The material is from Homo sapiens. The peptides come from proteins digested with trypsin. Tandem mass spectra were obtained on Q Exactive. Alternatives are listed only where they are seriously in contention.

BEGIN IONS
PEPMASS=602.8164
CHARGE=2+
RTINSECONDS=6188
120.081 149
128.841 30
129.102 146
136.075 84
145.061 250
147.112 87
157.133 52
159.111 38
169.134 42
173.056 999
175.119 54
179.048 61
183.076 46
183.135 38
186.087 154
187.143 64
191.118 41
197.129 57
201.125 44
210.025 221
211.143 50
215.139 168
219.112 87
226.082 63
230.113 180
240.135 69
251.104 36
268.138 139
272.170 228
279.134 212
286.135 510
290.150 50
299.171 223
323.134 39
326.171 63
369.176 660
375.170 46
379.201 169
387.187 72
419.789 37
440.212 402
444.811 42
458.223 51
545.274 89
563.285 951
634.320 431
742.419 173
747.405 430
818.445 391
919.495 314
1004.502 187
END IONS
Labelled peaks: 147.112 = y1 +K, 379.201 = y3 +TM, 563.285 = y5 +PS, 634.320 = y6 +A, 747.405 = y7 +L, 818.445 = y8 +A, 919.495 = y9 +T, 173.056 = b1 +[Carbamyl]-E, 387.187 = b3 +IT, 458.223 = b4 +A, 129.102 = y1-H2O, 545.274 = y5-H2O, 369.176 = b3-H2O, 440.212 = b4-H2O, 145.061 = a1, 187.143 = internal IT-CO, 197.129 = internal IT-H2O, 215.139 = internal IT
Interpretation: [Carbamyl]-EITALAPSTMK
Estimated confidence: good
Mods: carbamylation on the N-terminus
Elemental formula: C51H89N13O18S
Precursor mass error: +1.1 ppm
Intensity explained: 62%
Observed mass: 1203.618 Da